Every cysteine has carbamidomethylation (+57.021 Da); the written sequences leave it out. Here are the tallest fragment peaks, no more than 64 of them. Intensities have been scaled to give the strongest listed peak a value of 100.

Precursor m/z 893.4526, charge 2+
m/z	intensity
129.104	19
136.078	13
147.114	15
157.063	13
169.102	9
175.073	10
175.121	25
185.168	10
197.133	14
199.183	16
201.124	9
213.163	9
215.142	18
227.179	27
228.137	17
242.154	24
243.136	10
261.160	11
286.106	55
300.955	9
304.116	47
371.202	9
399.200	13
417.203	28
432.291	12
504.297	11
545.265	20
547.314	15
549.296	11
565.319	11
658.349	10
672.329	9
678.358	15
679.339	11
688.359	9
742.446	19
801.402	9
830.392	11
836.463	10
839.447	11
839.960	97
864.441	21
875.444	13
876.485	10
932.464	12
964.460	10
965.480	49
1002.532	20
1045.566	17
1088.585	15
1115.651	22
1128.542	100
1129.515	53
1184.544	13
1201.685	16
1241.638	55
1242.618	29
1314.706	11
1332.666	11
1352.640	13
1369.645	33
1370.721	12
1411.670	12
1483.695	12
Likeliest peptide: SSELQIYTWMDATLK [very high]
Elemental formula: C80H124N18O26S
Calculated monoisotopic mass: 1784.8655 Da
Protein: Histone deacetylase complex subunit SAP18 (SAP18, O00422)
Residues the ladder does not order: A12-L14
Explained peaks: y1-H2O at 129.104, immonium Y at 136.078, y1 at 147.114, b2-H2O at 157.063, b2 at 175.073, b3-H2O at 286.106, b3 at 304.116, b4-H2O at 399.200, b4 at 417.203, y4 at 432.291, b5 at 545.265, y5 at 547.314, b6 at 658.349, y6 at 678.358, y7 at 864.441, y8 at 965.480, y9 at 1128.542, y10 at 1241.638

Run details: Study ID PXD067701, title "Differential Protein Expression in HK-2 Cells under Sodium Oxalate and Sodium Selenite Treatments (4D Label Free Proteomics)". The material is from Homo sapiens. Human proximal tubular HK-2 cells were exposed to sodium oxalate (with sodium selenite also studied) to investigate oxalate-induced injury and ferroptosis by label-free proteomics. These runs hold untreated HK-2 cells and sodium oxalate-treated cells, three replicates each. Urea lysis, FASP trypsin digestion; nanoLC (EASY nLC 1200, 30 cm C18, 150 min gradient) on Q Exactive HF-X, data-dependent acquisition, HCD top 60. Sample details: strain: HK-2; material: cells. Enzyme: trypsin. Fragmented by HCD.